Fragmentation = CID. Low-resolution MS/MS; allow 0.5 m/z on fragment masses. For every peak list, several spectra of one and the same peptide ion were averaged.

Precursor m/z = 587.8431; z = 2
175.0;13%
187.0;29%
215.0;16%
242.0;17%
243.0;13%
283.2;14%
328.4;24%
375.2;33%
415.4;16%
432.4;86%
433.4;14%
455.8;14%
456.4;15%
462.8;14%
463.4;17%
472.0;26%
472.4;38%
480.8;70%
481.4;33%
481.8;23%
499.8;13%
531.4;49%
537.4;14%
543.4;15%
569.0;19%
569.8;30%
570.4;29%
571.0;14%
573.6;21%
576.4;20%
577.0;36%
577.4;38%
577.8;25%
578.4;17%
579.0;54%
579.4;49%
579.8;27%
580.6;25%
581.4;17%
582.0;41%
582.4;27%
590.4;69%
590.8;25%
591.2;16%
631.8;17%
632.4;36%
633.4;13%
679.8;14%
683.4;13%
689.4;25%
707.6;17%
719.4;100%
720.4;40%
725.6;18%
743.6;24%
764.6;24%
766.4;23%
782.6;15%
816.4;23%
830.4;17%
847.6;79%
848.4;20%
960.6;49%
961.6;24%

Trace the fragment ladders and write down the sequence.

The neutral mass is 1173.672 Da for the 2+ precursor at m/z 587.8431.

y series, C-terminal end first, starting from the mass of water plus a proton (19.018):
y1 175.0: +156.0 = R
y3 375.2: +200.2 = perhaps A + E, or C + P, or L/I + S, or T + V (order unknown)
y4 432.4: +57.2 = G
y5 531.4: +99.0 = V
y6 632.4: +101.0 = T
y7 719.4: +87.0 = S
y8 847.6: +128.2 = K/Q
y9 960.6: +113.0 = L/I
Delta (MH+ - last y): 214.1 = perhaps D + V, or L/I + T (order unknown)

b series read N-terminus first; origin at a proton (1.007):
b2 215.0: +214.0 = perhaps D + V, or L/I + T (order unknown)
b3 328.4: +113.4 = L/I
b4 456.4: +128.0 = K/Q
b5 543.4: +87.0 = S
b7 743.6: +200.2 = perhaps A + E, or C + P, or L/I + S, or T + V (order unknown)

Putting the steps together: {214.0}L(K/Q)STVG{200.2}R. This is not a full sequence. Leu and Ile weigh the same, so both are written L.

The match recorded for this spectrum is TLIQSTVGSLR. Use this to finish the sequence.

TL accounts for the 214.0 gap (calc. 214.132).
SL accounts for the 200.2 gap (calc. 200.116).
Peptide mass: 1173.672 Da (calculated).

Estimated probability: 99%
Fragment ions: 719.4 y7, 432.4 y4, 847.6 y8, 480.8 y9^2+, 579.0 precursor-H2O^2+, 960.6 y9, 531.4 y5, 720.4 y7 isotope, 632.4 y6, 375.2 y3, 961.6 y9 isotope, 743.6 b7, 328.4 b3, 848.4 y8 isotope, 215.0 b2, 456.4 b4, 543.4 b5, 433.4 y4 isotope, 537.4 y10^2+, 175.0 y1, 633.4 y6 isotope